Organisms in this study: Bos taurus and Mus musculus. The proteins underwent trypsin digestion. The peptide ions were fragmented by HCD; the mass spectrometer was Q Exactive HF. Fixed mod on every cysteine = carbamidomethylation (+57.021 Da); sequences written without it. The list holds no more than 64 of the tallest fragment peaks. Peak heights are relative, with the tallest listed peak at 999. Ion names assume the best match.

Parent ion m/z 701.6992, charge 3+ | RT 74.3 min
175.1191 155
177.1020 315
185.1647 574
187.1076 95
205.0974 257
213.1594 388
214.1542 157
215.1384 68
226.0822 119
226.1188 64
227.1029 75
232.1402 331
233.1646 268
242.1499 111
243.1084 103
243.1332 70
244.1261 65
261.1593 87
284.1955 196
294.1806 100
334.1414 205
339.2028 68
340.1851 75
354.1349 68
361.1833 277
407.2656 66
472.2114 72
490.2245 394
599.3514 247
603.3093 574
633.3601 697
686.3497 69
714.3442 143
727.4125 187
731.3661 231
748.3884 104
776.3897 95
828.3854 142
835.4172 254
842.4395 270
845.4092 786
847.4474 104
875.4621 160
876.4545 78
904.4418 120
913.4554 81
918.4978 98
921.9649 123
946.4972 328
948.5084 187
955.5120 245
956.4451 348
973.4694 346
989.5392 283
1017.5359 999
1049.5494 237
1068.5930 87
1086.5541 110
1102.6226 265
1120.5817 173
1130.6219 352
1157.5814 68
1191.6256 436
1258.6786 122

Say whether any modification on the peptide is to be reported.
Negative.

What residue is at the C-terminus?
Arginine, R.

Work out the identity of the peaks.
175.1191 [y1] | 214.1542 [internal LQ-CO] | 215.1384 [internal LE-CO] | 232.1402 [y2] | 233.1646 [a2] | 242.1499 [internal LQ] | 243.1084 [internal QN] | 243.1332 [internal LE] | 261.1593 [b2] | 361.1833 [y3] | 472.2114 [y4-H2O] | 490.2245 [y4] | 603.3093 [y5] | 714.3442 [y6-NH3] | 731.3661 [y6] | 776.3897 [b6] | 828.3854 [y7-NH3] | 845.4092 [y7] | 875.4621 [b7] | 913.4554 [y16-NH3++] | 918.4978 [a8] | 921.9649 [y16++] | 946.4972 [b8] | 956.4451 [y8-NH3] | 973.4694 [y8] | 989.5392 [a9] | 1017.5359 [b9] | 1086.5541 [y9] | 1102.6226 [a10] | 1130.6219 [b10] | 1157.5814 [y10] | 1258.6786 [b11]

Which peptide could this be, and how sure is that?
LFTEREVAALQNQLEEGR 99%
Likely co-fragmented peptide: IVAATLSDPELFK, 2+, precursor 702.39. Ions: 213.1594 [b2] | 284.1955 [b3] | 294.1806 [y2] | 407.2656 [y3] | 633.3601 [y5] | 748.3884 [y6] | 835.4172 [y7] | 948.5084 [y8] | 1049.5494 [y9] | 1120.5817 [y10] | 1191.6256 [y11]